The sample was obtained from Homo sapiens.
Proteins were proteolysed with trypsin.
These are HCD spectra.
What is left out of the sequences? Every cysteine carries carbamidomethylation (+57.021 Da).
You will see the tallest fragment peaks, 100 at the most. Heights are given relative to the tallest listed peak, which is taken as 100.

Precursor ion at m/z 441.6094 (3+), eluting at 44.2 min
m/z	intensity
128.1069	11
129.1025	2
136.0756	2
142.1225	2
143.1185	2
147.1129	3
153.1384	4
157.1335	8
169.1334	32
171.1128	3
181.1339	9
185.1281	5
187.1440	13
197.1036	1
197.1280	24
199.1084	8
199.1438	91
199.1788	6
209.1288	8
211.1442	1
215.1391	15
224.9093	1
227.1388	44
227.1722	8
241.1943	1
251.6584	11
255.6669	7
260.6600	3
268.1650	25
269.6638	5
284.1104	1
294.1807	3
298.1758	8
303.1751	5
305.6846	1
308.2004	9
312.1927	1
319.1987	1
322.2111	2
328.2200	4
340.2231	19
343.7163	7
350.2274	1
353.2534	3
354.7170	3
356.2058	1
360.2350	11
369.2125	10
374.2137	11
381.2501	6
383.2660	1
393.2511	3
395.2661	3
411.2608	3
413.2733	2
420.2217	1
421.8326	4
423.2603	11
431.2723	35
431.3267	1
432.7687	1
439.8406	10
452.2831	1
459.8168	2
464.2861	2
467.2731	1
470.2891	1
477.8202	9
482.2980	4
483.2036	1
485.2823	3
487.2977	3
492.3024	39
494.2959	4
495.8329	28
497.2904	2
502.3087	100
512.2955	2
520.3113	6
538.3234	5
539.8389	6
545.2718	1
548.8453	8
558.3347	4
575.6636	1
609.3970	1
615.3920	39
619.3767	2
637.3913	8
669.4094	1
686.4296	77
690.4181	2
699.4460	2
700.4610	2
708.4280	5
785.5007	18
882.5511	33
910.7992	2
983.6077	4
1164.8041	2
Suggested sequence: [Acetyl]-ALLTPVAIAAGRK
Match probability: 99%
Mods: acetylation on the N-terminus | Calculated monoisotopic mass: 1321.8082 Da | Mass error: -1.4 ppm | Share of listed intensity explained: 81% | Backbone bonds with an ion: 10 of 12 | Precursor neutral mass: 1321.806 Da
Matched peaks:
502.3087,y5+
199.1438,a2+
686.4296,y7+
227.1388,b2+
615.3920,y6+
492.3024,y10++
431.2723,y4+
882.5511,y9+
169.1334,int PV-CO
268.1650,int PVA
197.1280,int PV
340.2231,b3+
785.5007,y8+
215.1391,int LT
187.1440,int LT-CO
251.6584,y5++
360.2350,y3+
423.2603,b4-H2O+
369.2125,int TPVA
308.2004,y6++
157.1335,int AI-CO
548.8453,y11++
199.1084,int TP
298.1758,int TPV
209.1288,b2-H2O+
637.3913,b6+
343.7163,y7++
381.2501,int PVAI
520.3113,b5-H2O+
539.8389,y11-H2O++
538.3234,b5+
708.4280,b7+
185.1281,int AI
328.2200,int LLT
983.6077,y10+
171.1128,int VA
411.2608,int LTPV
393.2511,y8++
485.2823,y5-NH3+
294.1807,int LTP-H2O
147.1129,y1+
690.4181,b7-H2O+
129.1025,y1-H2O+
143.1185,int VA-CO
619.3767,b6-H2O+
322.2111,b3-H2O+
669.4094,y7-NH3+
452.2831,int PVAIA
609.3970,a6+
312.1927,int LTP
356.2058,int AAGR